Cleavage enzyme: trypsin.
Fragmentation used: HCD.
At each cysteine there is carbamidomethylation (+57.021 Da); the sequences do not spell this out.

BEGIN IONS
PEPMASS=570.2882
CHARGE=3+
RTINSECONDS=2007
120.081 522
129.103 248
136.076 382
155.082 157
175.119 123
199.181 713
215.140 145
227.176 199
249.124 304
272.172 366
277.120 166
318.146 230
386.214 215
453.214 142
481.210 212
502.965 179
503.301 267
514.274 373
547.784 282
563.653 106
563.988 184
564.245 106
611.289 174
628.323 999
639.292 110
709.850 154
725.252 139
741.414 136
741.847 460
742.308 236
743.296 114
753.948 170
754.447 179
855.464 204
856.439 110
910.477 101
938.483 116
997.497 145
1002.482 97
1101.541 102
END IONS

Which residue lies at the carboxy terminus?
Arginine, written R.

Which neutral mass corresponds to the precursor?
By the relation M = (m/z − 1.00728) × 3, M is 1707.843 Da.

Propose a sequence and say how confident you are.
LLPGYYM[Oxidation]NLNQNPR 99%

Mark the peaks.
175.119,y1+
272.172,y2+
386.214,y3+
514.274,y4+
628.323,y5+
1002.482,y8+
741.847,y12++
227.176,b2+
249.124,y4-NH3++
611.289,y5-NH3+
938.483,y8-CH4SO+
1101.541,y9-CH4SO+
709.850,y12-CH4SO++
199.181,a2+
155.082,int. PG
318.146,int. PGY
481.210,int. PGYY
136.076,immonium Y